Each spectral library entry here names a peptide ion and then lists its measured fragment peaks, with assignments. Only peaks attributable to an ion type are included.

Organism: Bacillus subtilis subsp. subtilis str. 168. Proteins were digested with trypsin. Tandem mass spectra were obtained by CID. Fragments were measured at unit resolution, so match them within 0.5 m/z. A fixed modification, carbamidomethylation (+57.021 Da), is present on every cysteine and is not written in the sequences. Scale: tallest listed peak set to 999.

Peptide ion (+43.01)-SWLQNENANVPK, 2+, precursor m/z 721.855
244.20[203] [y2]
299.14[65] [b2-H2O]
343.29[66] [y3]
430.19[108] [b3]
457.37[41] [y4]
563.98[65] [y10++]
642.44[72] [y6]
656.90[183] [y11++]
672.45[94] [b5]
673.51[51] [b5 isotope]
712.95[436] [prec-H2O++]
771.50[82] [y7]
801.44[70] [b6]
868.55[49] [y8-NH3]
885.50[183] [y8]
886.46[39] [y8 isotope]
986.48[94] [b8]
996.59[42] [y9-NH3]
1013.57[179] [y9]
1100.47[42] [b9]
1182.57[89] [b10-NH3]
1199.61[999] [b10]
Estimated probability: 90%

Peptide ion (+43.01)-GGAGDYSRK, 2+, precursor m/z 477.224
158.03[102] [b2]
229.13[104] [b3]
363.26[459] [y6++]
390.32[106] [y3]
398.86[198] [y7++]
427.43[337] [y8++]
468.04[999] [prec-H2O++]
553.44[325] [y4]
554.47[67] [y4 isotope]
668.45[108] [y5]
669.49[29] [y5 isotope]
725.39[242] [y6]
726.51[90] [y6 isotope]
Estimated probability: 85%

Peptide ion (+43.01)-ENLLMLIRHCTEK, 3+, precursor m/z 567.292
287.17[90] [b2]
400.20[76] [b3]
401.23[16] [b3 isotope]
415.76[41] [y6++]
513.36[52] [b4]
514.41[18] [b4 isotope]
529.04[137] [y8++]
594.54[440] [y9++]
644.26[23] [b5]
651.12[808] [y10++]
707.51[198] [y11++]
764.70[999] [y12++]
777.67[47] [b12++]
Estimated probability: 90%

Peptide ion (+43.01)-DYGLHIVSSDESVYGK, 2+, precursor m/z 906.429
367.19[131] [y3]
379.16[51] [b3]
553.33[57] [y5]
612.34[53] [b5-NH3]
629.30[220] [b5]
630.41[64] [b5 isotope]
660.97[219] [y12++]
682.42[127] [y6]
683.43[69] [y6 isotope]
725.43[47] [b6-NH3]
742.45[182] [b6]
743.51[68] [b6 isotope]
797.38[37] [y7]
827.67[999] [y15++]
841.36[179] [b7]
971.50[374] [y9]
972.46[143] [y9 isotope]
1070.60[585] [y10]
1071.59[192] [y10 isotope]
1130.67[72] [b10]
1131.64[38] [b10 isotope]
1183.62[237] [y11]
1184.68[169] [y11 isotope]
1320.83[116] [y12]
1321.83[75] [y12 isotope]
Estimated probability: 85%

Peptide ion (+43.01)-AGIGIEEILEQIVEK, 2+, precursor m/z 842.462
258.22[64] [y2-H2O]
276.18[164] [y2]
342.25[89] [b4]
375.19[257] [y3]
455.16[116] [b5]
488.30[287] [y4]
598.46[56] [y5-H2O]
599.34[157] [y5-NH3]
616.42[288] [y5]
617.47[153] [y5 isotope]
691.36[52] [y12-H2O++]
713.39[190] [b7]
714.48[81] [b7 isotope]
745.49[636] [y6]
746.58[213] [y6 isotope]
776.51[101] [y14-H2O++]
785.76[999] [y14++]
798.55[62] [a8]
826.47[362] [b8]
827.47[182] [b8 isotope]
858.54[294] [y7]
859.50[160] [y7 isotope]
939.51[358] [b9]
940.52[175] [b9 isotope]
954.66[125] [y8-NH3]
971.73[132] [y8]
1068.73[115] [b10]
1069.70[76] [b10 isotope]
1083.74[55] [y9-NH3]
1100.83[195] [y9]
1101.86[104] [y9 isotope]
1196.79[91] [b11]
1197.63[55] [b11 isotope]
1229.81[319] [y10]
1230.86[234] [y10 isotope]
1309.86[543] [b12]
1310.87[450] [b12 isotope]
1399.87[93] [y12]
1400.96[71] [y12 isotope]
1408.96[344] [b13]
1409.88[284] [b13 isotope]
1537.77[309] [b14]
1538.92[251] [b14 isotope]
Estimated probability: 90%